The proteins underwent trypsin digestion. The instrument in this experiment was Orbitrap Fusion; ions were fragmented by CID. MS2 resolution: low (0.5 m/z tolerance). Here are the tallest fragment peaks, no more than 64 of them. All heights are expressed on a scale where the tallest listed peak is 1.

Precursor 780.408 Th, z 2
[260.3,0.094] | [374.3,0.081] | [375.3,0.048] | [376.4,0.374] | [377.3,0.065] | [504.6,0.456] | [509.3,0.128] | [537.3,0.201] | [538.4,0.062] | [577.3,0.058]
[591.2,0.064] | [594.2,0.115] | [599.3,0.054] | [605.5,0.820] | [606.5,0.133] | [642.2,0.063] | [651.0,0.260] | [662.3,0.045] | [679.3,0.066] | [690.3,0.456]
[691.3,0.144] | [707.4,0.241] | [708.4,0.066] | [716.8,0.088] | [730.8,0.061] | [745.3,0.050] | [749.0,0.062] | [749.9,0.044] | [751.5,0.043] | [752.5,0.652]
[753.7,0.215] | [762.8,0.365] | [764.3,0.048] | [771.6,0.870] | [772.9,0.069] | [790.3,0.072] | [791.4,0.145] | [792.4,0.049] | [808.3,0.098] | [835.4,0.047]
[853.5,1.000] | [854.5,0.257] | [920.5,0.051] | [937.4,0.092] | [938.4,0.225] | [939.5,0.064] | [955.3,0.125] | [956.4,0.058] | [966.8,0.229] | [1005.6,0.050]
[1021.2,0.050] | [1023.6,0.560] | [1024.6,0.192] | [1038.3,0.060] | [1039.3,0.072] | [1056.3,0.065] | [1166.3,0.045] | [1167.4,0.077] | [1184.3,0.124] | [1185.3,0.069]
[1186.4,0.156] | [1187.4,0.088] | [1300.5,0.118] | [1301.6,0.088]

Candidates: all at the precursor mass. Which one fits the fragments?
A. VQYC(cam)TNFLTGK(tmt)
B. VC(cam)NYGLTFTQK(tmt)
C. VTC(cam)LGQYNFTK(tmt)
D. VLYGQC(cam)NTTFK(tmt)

VC(cam)NYGLTFTQK(tmt) (B). Series b and y, matched ions: 3 for A, 20 for B, 3 for C and 4 for D.

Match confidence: 99%
Peak annotations: 376.4 y1 +K(tmt), 504.6 y2 +Q, 605.5 y3 +T, 752.5 y4 +F, 853.5 y5 +T, 966.8 y6 +L, 1023.6 y7 +G, 1300.5 y9 +NY, 651.0 y9^2, 260.3 b2 +VC(cam), 374.3 b3 +N, 537.3 b4 +Y, 594.2 b5 +G, 707.4 b6 +L, 808.3 b7 +T, 955.3 b8 +F, 1056.3 b9 +T, 1184.3 b10 +Q, 835.4 y5-18, 1005.6 y7-18, 577.3 b5-17, 690.3 b6-17, 790.3 b7-18, 791.4 b7-17, 937.4 b8-18, 938.4 b8-17, 509.3 a4, 679.3 a6, 771.6 parent-18^2, 377.3 y1 isotope, 538.4 b4 isotope, 606.5 y3 isotope, 691.3 b6-17 isotope, 708.4 b6 isotope, 753.7 y4 isotope, 792.4 b7-17 isotope, 854.5 y5 isotope, 939.5 b8-17 isotope, 956.4 b8 isotope, 1024.6 y7 isotope, 1185.3 b10 isotope, 1301.6 y9 isotope